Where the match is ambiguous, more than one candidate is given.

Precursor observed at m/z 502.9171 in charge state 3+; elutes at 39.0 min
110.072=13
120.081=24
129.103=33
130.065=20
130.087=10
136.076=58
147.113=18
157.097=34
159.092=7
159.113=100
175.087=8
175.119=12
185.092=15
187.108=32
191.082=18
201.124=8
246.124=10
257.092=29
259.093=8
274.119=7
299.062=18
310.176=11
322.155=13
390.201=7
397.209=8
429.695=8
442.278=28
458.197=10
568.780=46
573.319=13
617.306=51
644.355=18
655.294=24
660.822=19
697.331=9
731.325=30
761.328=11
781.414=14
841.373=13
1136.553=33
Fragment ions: 175.119 is y1, 442.278 is y4, 573.319 is y5, 644.355 is y6, 781.414 is y7, 1136.553 is y10, 568.780 is y10^2+, 617.306 is y11^2+, 660.822 is y12^2+, 187.108 is b2, 159.113 is a2, 157.097 is internal-SP-CO, 185.092 is internal-SP, 259.093 is internal-EE, 110.072 is Imm-H
Peptide: SVSPPEEHAMPIGR (0.99)
Modifications: none; Chemical formula: C64H103N19O21S; Calculated monoisotopic mass: 1505.7297 Da; Error: -0.1 ppm; Intensity explained: 51%; From protein: Transcription factor ETV6 (ETV6, P41212); Location: 321-334; Protein's organism: Homo sapiens; Residues whose order the peaks leave open: S1-V2, P5-E7, P11-G13

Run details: The sample was prepared from Homo sapiens. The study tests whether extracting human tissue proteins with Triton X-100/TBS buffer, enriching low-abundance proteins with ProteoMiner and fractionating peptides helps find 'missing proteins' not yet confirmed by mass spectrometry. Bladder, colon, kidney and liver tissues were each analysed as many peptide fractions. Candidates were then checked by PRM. Sample details: material: bladder tissue; method: LC-MS/MS, Q Exactive HF. Acquired with HCD fragmentation.